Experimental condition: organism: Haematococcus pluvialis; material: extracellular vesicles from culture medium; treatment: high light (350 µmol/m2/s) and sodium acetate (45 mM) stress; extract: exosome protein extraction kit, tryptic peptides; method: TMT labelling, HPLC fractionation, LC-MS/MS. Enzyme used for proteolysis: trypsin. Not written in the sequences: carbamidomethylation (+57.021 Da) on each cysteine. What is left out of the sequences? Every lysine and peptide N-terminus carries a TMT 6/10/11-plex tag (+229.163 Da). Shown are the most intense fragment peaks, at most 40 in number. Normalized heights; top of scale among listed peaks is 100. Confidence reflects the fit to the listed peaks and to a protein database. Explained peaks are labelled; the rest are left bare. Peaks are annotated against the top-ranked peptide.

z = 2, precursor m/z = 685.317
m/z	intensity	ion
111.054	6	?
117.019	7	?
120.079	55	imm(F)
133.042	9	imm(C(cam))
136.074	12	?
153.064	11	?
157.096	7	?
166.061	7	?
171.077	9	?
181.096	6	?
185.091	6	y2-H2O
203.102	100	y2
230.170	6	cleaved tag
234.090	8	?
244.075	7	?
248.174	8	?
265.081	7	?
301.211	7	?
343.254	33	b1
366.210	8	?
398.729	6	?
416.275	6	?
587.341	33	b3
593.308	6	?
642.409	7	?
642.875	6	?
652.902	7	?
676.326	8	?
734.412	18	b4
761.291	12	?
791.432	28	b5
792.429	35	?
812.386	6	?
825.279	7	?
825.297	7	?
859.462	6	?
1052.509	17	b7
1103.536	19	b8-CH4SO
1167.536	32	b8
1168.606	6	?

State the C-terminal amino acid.
Serine, symbol S.

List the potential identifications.
- LPM[Oxidation]FGCTDPS, probability 0.99